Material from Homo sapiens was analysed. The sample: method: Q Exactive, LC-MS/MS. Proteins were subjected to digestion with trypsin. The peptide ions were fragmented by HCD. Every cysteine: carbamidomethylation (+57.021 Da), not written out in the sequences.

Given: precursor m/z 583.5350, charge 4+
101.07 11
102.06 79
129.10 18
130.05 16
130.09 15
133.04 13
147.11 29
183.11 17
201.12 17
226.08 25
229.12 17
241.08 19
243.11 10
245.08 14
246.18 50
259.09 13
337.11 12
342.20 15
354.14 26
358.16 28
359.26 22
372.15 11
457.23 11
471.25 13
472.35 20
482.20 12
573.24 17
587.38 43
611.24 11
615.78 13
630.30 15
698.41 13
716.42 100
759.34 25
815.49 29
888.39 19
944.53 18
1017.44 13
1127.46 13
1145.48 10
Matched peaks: 147.11 = y1, 246.18 = y2, 359.26 = y3, 472.35 = y4, 587.38 = y5, 716.42 = y6, 815.49 = y7, 944.53 = y8, 372.15 = b3, 573.24 = b9++, 129.10 = y1-H2O, 130.09 = y1-NH3, 698.41 = y6-H2O, 226.08 = b2-H2O, 354.14 = b3-H2O, 482.20 = b4-H2O, 611.24 = b5-H2O, 102.06 = a1, 201.12 = EV-CO internal, 229.12 = EV internal, 241.08 = EE-H2O internal, 243.11 = NQ internal, 245.08 = ED internal, 259.09 = EE internal, 342.20 = DLI internal, 358.16 = EEV internal, 457.23 = VEDL internal, 471.25 = LEEV internal, 101.07 = immonium Q, 133.04 = immonium C(cam)
Sequences that fit:
- ENQQEEARCLEEVEDLIVK, 0.99
Chemical formula: C96H159N27O38S
Theoretical neutral mass: 2330.1060 Da
Precursor error: +2.1 ppm
Matched intensity: 82%
Backbone bonds with an ion: 10 of 18
From protein: 4-aminobutyrate aminotransferase, mitochondrial (ABAT, P80404)
Residues: 261-279
Measured neutral mass: 2330.111 Da
Stretches of unproven order: E1-Q3, Q4-C9, L10-E11